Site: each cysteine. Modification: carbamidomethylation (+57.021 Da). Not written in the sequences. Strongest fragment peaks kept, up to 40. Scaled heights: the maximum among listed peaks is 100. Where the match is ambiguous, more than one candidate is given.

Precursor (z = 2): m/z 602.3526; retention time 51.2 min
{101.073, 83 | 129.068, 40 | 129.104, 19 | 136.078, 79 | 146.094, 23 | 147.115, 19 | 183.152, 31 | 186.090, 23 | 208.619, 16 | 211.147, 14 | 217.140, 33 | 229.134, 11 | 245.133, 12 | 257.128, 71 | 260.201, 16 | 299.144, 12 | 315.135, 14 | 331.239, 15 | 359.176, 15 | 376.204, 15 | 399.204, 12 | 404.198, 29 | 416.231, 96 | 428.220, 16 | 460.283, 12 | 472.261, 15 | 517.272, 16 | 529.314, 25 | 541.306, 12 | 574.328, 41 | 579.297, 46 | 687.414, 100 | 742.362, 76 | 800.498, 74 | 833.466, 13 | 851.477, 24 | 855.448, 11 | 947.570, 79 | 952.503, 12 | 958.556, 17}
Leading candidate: AGQFILNEALK - probable, 90%
Molecular formula: C55H90N14O16; Theoretical neutral mass: 1202.6659 Da; Mass error: +20.5 ppm; Share of listed intensity explained: 55%; Backbone bonds with an ion: 9 of 10; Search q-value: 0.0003; From protein: NAD(P)-dependent oxidoreductase (BTBSAS_10138, A0A1D2LC33); Order not shown by the fragments: A1-G2
Interpreted peaks: 101.073 [a2]; 129.068 [b2]; 129.104 [y1-18]; 147.115 [y1]; 186.090 [int(GQ)]; 229.134 [a3]; 257.128 [b3]; 260.201 [y2]; 315.135 [int(NEA)]; 331.239 [y3]; 376.204 [a4]; 404.198 [b4]; 428.220 [int(LNEA)]; 460.283 [y4]; 529.314 [y9-18^2]; 574.328 [y5]; 687.414 [y6]; 800.498 [y7]; 855.448 [b8-18]; 947.570 [y8]

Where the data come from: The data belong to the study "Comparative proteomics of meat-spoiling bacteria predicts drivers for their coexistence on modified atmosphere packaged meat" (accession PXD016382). Recorded for this sample: material: bacterial cells; medium: meat simulation medium; time: exponential growth phase. The sample was digested using trypsin. Fragmentation by HCD; spectra measured on Q Exactive HF-X.